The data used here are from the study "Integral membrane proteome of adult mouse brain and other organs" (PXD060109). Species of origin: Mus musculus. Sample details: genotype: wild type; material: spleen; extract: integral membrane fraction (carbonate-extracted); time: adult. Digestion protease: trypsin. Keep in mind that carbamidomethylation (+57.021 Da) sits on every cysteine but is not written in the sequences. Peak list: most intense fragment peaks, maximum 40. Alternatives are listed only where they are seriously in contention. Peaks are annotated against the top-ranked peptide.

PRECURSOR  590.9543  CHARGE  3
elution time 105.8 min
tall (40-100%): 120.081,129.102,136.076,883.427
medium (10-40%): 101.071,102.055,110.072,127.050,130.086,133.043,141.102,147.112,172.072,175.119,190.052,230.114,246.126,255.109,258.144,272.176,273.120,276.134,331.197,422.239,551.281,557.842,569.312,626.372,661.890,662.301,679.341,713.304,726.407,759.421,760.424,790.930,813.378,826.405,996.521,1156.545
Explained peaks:
| m/z | ion |
|---|---|
| 147.112 | y1 |
| 422.239 | y3 |
| 551.281 | y4 |
| 679.341 | y5 |
| 826.405 | y6 |
| 883.427 | y7 |
| 996.521 | y8 |
| 1156.545 | y9 |
| 172.072 | b2 |
| 273.120 | b3 |
| 129.102 | y1-H2O |
| 130.086 | y1-NH3 |
| 258.144 | y2-NH3 |
| 255.109 | b3-H2O |
| 230.114 | int TQ |
| 276.134 | int FQ |
| 101.071 | imm. Q |
| 102.055 | imm. E |
| 120.081 | imm. F |
| 133.043 | imm. C(cam) |
Hits: {"GNTLTQCLGFQEFQK": "high"}
Mods: only the fixed ones; Molecular formula: C77H119N21O25S; Precursor mass error: +0.2 ppm; Explained intensity: 58%; Backbone bonds with an ion: 10 of 14; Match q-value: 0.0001; Taxon: Mus musculus; Precursor neutral mass: 1769.841 Da; Order not fixed by the main ion series: G1-N2, L4-Q6, F13-Q14